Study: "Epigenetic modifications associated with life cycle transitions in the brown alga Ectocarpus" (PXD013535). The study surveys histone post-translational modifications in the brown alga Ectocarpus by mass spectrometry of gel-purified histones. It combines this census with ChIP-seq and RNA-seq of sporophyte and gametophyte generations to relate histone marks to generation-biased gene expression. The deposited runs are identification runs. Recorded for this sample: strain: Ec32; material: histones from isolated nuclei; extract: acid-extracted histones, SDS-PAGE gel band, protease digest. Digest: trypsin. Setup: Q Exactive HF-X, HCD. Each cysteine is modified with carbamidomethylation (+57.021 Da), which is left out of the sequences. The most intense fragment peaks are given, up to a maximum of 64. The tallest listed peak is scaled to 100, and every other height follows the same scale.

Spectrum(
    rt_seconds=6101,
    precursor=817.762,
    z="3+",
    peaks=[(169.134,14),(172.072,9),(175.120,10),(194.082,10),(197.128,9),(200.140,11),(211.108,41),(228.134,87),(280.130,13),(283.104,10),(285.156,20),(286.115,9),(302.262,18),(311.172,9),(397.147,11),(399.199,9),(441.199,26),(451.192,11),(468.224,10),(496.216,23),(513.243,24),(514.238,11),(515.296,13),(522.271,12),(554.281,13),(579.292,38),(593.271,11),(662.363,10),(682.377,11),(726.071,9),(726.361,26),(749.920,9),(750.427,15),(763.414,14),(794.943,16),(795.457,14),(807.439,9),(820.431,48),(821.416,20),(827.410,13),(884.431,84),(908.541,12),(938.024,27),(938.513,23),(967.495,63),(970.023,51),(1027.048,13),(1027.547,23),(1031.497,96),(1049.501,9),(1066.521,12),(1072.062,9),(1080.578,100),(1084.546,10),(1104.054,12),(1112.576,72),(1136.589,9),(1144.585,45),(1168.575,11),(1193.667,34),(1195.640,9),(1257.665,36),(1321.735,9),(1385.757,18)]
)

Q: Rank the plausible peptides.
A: VQGNNPVEDLKLLFGTFGSLM(+15.99)R
Assignment confidence: confident

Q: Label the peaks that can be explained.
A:
169.13  internal PV-CO
172.07  internal GN
175.12  y1
197.13  internal PV
200.14  a2
211.11  b2-NH3
228.13  b2
285.16  b3
286.12  internal GNN
311.17  internal NPV
399.20  b4
441.20  internal PVED
496.22  b5-NH3
513.24  b5
515.30  y5-CH4SO
522.27  y4
554.28  internal PVEDL
579.29  y5
593.27  b6-NH3
662.36  y6-CH4SO
682.38  internal PVEDLK
726.36  y6
749.92  y13^2
750.43  y13^2 isotope
763.41  y7-CH4SO
807.44  y14^2
820.43  y8-CH4SO
827.41  y7
884.43  y8
938.02  y17-CH4SO^2
967.50  y9-CH4SO
970.02  y17^2
1027.05  y18^2
1027.55  y18^2 isotope
1031.50  y9
1066.52  b10
1080.58  y10-CH4SO
1104.05  y20-NH3^2
1112.58  y20^2
1144.59  y10
1193.67  y11-CH4SO
1257.67  y11
1385.76  y12

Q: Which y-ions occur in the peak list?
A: y1, y4, y5, y6, y7, y8, y9, y10, y11, y12, y13, y14, y17, y18 and y20.

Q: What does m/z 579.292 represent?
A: Identity of m/z 579.292: y5 - the last 5 residues (GSLMR), charge 1+.